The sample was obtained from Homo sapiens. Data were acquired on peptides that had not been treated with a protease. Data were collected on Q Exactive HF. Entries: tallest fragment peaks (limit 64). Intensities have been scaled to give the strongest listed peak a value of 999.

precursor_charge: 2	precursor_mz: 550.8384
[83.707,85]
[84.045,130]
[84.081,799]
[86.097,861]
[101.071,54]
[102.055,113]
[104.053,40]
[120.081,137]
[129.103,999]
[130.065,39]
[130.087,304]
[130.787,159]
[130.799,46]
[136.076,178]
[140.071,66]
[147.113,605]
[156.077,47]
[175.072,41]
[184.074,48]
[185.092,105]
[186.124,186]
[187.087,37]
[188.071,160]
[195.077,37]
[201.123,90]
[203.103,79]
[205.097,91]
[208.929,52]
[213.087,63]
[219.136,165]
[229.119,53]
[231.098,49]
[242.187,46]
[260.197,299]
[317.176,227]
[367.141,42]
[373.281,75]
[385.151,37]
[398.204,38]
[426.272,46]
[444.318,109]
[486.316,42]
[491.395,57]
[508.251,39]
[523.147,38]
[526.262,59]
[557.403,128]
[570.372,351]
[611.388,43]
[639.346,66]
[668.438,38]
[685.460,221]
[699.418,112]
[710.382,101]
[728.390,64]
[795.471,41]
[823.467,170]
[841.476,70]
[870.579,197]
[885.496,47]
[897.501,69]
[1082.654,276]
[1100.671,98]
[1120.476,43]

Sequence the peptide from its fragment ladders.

A precursor at m/z 550.8384 with charge 2+ means a neutral mass of 1099.662 Da.

With water plus a proton (19.018) as the starting point, the y ladder from the C-terminus reads:
y1 147.113: +128.095 = K
y2 260.197: +113.084 = L/I
y3 373.281: +113.084 = L/I
y4 444.318: +71.037 = A
y5 557.403: +113.085 = L/I
y6 685.460: +128.057 = Q
y8 870.579: +185.119 = a gap that may be G + K (this step gives no order)
Beyond the last y ion, up to the whole peptide (MH+): 230.09 = a gap that may be E + T, or M + V (this step gives no order)

b ions read from the N-terminal end; the starting point is a proton (1.007):
b2 231.098: +230.091 = a gap that may be E + T, or M + V (this step gives no order)
b 728.390: +497.292 = residues not identified by this step
b 841.476: +113.086 = L/I
Spacing between the final b ion and MH+ minus water: 241.18 = a gap that may be K + L/I (this step gives no order)

These singly charged ions give only part of the sequence: <230.091><185.119>QLALLK. Each L may be isoleucine.

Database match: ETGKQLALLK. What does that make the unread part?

ET weighs 230.090, for the gap of 230.091.
GK weighs 185.116, for the gap of 185.119.
Peptide mass: 1099.660 Da (calculated).

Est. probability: 0.99
Peaks accounted for: 84.045 imm. E-H2O | 84.081 imm. K-NH3 | 86.097 imm. L/I | 101.071 imm. Q | 102.055 a1 | 129.103 y1-H2O | 130.087 y1-NH3 | 147.113 y1 | 186.124 GK internal | 203.103 a2 | 213.087 b2-H2O | 231.098 b2 | 242.187 y2-H2O | 260.197 y2 | 373.281 y3 | 398.204 b4-H2O | 426.272 QLAL internal | 444.318 y4 | 486.316 y9²⁺ | 526.262 b5-H2O | 557.403 y5 | 639.346 b6-H2O | 668.438 y6-NH3 | 685.460 y6 | 710.382 b7-H2O | 728.390 b7 | 823.467 b8-H2O | 841.476 b8 | 870.579 y8 | 1100.671 precursor